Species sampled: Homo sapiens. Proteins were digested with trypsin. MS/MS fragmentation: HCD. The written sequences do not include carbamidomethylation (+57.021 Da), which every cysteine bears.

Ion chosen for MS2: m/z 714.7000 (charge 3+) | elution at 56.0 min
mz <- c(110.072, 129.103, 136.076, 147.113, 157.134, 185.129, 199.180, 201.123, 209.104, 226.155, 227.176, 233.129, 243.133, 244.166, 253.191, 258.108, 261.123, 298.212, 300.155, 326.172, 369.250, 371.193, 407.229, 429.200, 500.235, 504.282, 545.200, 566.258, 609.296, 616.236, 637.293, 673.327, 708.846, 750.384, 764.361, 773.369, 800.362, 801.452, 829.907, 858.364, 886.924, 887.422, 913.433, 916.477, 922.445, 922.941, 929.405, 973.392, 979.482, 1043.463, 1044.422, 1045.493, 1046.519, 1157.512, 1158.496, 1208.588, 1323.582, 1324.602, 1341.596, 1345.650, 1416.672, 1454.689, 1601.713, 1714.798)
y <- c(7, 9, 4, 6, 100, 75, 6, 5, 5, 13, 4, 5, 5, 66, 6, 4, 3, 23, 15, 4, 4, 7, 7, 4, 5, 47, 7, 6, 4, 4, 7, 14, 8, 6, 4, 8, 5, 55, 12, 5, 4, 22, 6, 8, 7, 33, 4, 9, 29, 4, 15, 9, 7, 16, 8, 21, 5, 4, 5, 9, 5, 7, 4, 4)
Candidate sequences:
1. ALLADIEAHYQ(deam)DPSLPYPK, 99%
Formula: C99H148N22O31 | Calculated mass: 2141.0681 Da | Bond coverage: 14 of 18 | Neutral mass: 2141.078 Da
What each peak is:
- 110.072: H immonium
- 129.103: y1-H2O
- 136.076: Y immonium
- 147.113: y1
- 157.134: a2
- 185.129: b2
- 199.180: int(LL-CO)
- 201.123: int(SL)
- 209.104: int(AH)
- 226.155: y2-H2O
- 227.176: int(LL)
- 233.129: int(PY-CO)
- 243.133: int(IE)
- 244.166: y2
- 261.123: int(PY)
- 298.212: b3
- 300.155: int(LAD)
- 369.250: b4
- 407.229: y3
- 429.200: int(ADIE)
- 504.282: y4
- 545.200: int(HYQ(deam)D)
- 673.327: y11(2+)
- 708.846: y12(2+)
- 764.361: y13-H2O(2+)
- 773.369: y13(2+)
- 801.452: y7
- 829.907: y14(2+)
- 887.422: y15(2+)
- 916.477: y8
- 922.941: y16(2+)
- 979.482: y17(2+)
- 1208.588: y10
- 1324.602: b12-NH3
- 1345.650: y11
- 1416.672: y12